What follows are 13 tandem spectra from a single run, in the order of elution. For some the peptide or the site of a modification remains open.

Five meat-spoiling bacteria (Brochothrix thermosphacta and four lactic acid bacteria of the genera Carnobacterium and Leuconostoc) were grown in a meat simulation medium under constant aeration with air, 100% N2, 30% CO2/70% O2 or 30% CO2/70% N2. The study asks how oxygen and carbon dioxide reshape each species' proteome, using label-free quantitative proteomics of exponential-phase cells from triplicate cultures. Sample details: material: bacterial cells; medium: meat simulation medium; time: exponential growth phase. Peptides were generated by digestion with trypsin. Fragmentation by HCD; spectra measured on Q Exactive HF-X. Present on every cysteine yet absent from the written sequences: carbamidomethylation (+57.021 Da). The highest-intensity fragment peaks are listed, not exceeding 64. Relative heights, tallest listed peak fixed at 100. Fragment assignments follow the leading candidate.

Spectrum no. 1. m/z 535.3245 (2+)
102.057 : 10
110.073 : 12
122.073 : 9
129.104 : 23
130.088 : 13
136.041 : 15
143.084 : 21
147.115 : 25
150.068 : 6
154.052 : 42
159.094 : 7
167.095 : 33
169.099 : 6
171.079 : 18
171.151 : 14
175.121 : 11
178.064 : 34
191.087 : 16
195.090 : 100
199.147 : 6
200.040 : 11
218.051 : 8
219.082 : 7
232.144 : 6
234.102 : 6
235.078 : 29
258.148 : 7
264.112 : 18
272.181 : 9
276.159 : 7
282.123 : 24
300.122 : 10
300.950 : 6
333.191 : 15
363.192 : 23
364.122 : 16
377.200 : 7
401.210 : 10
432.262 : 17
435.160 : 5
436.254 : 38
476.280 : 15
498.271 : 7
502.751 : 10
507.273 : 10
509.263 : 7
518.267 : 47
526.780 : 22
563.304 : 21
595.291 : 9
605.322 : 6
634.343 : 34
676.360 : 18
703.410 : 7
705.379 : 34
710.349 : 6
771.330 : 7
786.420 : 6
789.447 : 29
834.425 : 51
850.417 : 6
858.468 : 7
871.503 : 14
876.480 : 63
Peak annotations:
ion	m/z
y8²⁺	436.25
y1	147.12
y1-H2O	129.10
a2	171.15
y8	871.50
y1-NH3	130.09
E immonium	102.06
y6	703.41
b2	199.15
Peptide: VVPAIGEEKK
Confidence: uncertain
Lower-ranked matches: none

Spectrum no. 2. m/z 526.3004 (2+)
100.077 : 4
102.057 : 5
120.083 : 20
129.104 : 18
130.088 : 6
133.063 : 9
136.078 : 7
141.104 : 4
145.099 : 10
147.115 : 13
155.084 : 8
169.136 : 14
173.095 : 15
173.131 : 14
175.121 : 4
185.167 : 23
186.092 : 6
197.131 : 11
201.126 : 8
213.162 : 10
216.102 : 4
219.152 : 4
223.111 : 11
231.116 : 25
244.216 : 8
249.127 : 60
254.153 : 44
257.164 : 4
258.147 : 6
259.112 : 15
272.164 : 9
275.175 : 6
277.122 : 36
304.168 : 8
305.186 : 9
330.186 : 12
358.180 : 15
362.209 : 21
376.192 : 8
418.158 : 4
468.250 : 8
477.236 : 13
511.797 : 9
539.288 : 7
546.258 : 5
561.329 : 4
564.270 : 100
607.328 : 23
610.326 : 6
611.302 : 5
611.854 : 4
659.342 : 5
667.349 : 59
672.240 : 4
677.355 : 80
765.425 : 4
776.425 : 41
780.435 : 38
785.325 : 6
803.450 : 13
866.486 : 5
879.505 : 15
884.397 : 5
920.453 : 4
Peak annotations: no assignments
Peptide: no confident match

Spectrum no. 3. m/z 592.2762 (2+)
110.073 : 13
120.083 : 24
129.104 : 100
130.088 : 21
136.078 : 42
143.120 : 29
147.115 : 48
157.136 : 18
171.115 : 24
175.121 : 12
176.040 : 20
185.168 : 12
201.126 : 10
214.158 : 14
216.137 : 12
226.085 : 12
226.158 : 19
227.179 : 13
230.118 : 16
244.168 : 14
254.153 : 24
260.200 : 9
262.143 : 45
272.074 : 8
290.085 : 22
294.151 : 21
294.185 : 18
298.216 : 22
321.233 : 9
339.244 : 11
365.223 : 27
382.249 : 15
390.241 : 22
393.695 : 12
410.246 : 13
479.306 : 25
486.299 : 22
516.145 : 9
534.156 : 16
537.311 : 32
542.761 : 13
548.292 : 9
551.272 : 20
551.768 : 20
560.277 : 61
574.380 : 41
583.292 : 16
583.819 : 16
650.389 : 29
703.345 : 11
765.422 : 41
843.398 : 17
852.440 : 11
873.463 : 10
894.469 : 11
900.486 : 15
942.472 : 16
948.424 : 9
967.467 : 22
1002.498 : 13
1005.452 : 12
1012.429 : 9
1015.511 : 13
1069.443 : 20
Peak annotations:
ion	m/z
y1-H2O	129.10
y1	147.12
Y immonium	136.08
y7	765.42
b2	290.09
y1-NH3	130.09
y8	894.47
y2	260.20
b2-H2O	272.07
Peptide: ECEEAYAALK
Confidence: favoured
Lower-ranked matches: none

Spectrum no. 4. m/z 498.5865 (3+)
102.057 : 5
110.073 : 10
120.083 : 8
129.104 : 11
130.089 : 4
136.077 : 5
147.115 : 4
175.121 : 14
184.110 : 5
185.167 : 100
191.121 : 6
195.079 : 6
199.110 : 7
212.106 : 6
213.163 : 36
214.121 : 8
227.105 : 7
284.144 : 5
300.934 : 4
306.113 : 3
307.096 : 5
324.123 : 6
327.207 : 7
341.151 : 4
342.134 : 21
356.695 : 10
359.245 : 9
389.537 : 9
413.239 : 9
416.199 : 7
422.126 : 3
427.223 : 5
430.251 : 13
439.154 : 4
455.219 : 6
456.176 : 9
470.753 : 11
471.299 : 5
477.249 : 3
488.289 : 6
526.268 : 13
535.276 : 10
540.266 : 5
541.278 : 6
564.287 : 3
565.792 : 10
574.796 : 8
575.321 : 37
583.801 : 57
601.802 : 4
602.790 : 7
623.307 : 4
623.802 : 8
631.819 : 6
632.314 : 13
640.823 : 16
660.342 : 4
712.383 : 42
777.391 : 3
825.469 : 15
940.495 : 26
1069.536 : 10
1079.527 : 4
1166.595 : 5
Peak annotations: no assignments
Peptide: unknown

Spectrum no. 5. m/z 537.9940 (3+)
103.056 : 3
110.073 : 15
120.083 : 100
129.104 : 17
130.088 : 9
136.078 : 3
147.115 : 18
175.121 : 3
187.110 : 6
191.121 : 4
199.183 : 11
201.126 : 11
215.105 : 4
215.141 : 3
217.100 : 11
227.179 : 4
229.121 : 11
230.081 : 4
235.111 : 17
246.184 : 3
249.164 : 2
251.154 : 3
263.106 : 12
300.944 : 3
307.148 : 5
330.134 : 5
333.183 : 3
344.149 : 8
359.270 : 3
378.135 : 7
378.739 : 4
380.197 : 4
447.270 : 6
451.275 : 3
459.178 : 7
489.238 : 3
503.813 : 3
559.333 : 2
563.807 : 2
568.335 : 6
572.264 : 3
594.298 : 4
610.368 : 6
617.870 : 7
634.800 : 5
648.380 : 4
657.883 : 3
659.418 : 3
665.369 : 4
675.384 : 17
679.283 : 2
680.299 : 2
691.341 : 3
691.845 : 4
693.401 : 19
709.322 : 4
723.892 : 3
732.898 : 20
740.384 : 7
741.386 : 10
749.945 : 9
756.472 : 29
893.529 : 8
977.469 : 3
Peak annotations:
ion	m/z
y12²⁺	693.40
y1	147.12
y1-H2O	129.10
a2	199.18
y13²⁺	749.95
y1-NH3	130.09
b2	227.18
y11²⁺	657.88
Peptide: ILALNRGEKEDILK
Confidence: favoured
Lower-ranked matches: none

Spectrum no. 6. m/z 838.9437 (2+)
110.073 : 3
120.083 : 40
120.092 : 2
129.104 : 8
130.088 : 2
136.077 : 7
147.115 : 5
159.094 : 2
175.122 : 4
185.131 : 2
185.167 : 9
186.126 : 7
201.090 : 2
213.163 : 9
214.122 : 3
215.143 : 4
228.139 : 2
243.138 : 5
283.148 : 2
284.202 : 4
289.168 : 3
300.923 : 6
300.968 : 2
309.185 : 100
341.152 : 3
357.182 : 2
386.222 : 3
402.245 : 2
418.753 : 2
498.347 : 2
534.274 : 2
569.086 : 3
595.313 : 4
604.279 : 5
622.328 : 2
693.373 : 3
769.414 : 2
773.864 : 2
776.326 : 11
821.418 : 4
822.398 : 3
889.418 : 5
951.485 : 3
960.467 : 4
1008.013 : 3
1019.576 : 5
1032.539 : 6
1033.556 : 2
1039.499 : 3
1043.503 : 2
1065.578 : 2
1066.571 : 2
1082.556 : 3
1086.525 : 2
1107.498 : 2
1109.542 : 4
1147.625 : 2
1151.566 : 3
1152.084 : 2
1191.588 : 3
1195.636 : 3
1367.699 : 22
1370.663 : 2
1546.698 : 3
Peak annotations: no assignments
Peptide: unidentified

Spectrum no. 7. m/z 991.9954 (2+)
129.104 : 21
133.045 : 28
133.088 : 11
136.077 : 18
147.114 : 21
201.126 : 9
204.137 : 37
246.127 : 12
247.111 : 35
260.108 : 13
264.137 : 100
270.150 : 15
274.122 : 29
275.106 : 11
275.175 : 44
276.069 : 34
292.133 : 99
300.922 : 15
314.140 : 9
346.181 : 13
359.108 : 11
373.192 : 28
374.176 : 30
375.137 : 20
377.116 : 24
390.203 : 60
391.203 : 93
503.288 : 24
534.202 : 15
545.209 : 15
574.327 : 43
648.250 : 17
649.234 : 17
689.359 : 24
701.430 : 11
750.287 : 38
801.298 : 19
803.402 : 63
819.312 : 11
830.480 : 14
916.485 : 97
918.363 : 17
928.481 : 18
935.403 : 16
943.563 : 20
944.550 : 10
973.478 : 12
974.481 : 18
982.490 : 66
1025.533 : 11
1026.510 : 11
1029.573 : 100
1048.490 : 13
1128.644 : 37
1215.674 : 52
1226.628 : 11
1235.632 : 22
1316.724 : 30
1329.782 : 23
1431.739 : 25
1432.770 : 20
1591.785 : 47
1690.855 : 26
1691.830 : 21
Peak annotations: no assignments
Peptide: none found

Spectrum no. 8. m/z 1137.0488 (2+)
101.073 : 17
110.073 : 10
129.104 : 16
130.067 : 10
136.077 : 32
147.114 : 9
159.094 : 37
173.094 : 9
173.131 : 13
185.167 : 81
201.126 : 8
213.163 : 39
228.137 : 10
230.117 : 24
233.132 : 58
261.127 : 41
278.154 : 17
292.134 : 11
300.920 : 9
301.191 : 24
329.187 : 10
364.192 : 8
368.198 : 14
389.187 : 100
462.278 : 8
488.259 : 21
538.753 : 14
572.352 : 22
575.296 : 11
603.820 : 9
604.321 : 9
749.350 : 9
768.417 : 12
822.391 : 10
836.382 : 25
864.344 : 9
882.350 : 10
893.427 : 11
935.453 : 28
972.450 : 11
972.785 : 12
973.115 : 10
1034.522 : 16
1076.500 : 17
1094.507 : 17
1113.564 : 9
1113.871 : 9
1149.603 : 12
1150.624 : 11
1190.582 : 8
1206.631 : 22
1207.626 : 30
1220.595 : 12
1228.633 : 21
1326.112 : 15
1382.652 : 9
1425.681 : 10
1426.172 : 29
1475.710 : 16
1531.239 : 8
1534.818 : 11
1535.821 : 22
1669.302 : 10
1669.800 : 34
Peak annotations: no assignments
Peptide: not identified

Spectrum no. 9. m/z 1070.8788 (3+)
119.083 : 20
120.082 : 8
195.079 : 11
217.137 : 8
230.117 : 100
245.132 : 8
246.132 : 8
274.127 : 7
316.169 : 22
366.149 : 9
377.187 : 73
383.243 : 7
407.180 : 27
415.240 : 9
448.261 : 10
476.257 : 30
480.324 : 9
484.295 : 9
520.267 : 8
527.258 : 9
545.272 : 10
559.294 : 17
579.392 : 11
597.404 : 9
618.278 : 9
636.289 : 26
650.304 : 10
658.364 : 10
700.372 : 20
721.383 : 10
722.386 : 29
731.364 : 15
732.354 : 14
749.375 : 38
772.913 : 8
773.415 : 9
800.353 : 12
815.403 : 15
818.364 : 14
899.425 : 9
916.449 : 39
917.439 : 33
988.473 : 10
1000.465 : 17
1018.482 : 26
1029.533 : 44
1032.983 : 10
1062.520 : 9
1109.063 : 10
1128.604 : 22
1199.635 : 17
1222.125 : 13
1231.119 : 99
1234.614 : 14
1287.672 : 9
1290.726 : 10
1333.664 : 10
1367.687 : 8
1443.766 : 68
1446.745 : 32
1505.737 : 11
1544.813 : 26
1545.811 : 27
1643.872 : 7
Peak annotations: no assignments
Peptide: unidentified

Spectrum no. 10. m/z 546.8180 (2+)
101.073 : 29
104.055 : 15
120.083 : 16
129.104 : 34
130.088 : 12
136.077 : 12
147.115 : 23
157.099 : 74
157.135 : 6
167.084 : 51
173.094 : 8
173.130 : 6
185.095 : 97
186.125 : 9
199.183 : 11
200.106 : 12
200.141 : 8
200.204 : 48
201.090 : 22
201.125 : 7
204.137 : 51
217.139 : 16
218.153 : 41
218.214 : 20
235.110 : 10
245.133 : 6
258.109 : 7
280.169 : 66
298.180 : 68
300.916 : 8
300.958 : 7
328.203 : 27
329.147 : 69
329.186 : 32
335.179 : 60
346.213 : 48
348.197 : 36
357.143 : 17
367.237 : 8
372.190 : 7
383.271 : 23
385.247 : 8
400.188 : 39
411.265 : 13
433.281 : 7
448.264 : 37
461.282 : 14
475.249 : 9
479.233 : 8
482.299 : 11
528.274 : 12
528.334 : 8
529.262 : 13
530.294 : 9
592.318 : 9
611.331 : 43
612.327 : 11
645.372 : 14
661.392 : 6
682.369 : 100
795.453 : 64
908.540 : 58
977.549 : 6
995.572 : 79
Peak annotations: no assignments
Peptide: no confident match

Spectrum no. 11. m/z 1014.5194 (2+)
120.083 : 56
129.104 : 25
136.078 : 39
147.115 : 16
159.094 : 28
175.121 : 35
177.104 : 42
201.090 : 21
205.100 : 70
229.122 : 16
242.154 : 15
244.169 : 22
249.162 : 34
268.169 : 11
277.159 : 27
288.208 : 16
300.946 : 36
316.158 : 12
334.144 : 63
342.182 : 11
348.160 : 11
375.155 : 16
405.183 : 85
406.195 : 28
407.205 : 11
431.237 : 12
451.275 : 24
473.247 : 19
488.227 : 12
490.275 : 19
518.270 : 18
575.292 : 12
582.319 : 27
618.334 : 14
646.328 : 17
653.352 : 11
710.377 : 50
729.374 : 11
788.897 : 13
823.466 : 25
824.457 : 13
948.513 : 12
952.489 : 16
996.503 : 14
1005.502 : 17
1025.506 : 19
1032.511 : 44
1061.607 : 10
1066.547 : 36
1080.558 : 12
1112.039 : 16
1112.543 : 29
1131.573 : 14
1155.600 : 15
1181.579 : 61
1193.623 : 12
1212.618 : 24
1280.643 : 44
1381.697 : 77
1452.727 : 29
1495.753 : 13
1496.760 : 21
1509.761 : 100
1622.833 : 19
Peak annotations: no assignments
Peptide: no confident match

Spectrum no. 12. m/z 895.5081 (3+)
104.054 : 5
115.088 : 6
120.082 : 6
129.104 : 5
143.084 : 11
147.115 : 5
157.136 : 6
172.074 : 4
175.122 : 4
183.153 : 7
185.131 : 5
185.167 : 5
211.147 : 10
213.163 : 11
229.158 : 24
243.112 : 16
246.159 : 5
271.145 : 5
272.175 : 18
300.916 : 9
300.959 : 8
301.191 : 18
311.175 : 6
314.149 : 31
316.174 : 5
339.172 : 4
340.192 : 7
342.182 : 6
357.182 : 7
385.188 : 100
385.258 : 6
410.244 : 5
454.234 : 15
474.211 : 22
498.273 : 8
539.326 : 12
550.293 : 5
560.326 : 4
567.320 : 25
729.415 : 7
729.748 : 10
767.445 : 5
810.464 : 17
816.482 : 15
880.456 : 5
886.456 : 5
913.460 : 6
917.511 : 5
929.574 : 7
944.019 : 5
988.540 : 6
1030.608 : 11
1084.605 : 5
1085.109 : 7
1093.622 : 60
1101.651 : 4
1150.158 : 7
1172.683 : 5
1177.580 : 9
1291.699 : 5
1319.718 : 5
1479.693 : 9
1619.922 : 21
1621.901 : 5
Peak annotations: no assignments
Peptide: unknown

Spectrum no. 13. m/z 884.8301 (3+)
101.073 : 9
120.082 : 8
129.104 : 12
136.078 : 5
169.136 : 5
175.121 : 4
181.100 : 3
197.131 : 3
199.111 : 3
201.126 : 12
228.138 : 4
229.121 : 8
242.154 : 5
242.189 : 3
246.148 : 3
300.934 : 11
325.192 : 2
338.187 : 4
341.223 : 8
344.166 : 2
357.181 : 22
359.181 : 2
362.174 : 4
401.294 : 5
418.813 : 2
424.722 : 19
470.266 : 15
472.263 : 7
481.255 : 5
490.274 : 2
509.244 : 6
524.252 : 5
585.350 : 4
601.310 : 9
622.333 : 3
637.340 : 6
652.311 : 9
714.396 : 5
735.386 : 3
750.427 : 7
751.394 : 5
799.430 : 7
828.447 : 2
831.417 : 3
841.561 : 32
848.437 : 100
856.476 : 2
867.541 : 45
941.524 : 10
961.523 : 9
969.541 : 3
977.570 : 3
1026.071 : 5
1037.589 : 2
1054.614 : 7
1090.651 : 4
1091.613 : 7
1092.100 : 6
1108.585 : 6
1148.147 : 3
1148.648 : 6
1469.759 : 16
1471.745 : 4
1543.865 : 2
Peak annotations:
ion	m/z
y7	848.44
b3	357.18
y7²⁺	424.72
y12	1469.76
b4	470.27
a2	201.13
b8	941.52
y8	961.52
y5	652.31
Q immonium	101.07
b5	601.31
F immonium	120.08
b2	229.12
int. INL	341.22
y18²⁺	1091.61
y13²⁺	799.43
y8-H2O²⁺	472.26
b9	1054.61
y9	1108.59
int. PTYF	509.24
b20-H2O²⁺	1148.65
Y immonium	136.08
int. LQ	242.15
y4	524.25
y17²⁺	1026.07
b6	714.40
int. PV-CO	169.14
y1	175.12
int. PTY	362.17
y2	338.19
int. IN	228.14
y19²⁺	1148.15
int. PV	197.13
int. PTYFI	622.33
y16²⁺	969.54
int. PT-H2O	181.10
y12²⁺	735.39
int. PT	199.11
int. LK	242.19
y7-NH3	831.42
int. PVQ	325.19
b7	828.45
int. PTY-H2O	344.17
int. MIN	359.18
b9-NH3	1037.59
b13	1543.87
int. KPTY	490.27
Peptide: DLQLMINLLKPTYFIPVQGEYR at M+1
Confidence: probable
Lower-ranked matches: none
Monoisotopic mass: 2650.4193 Da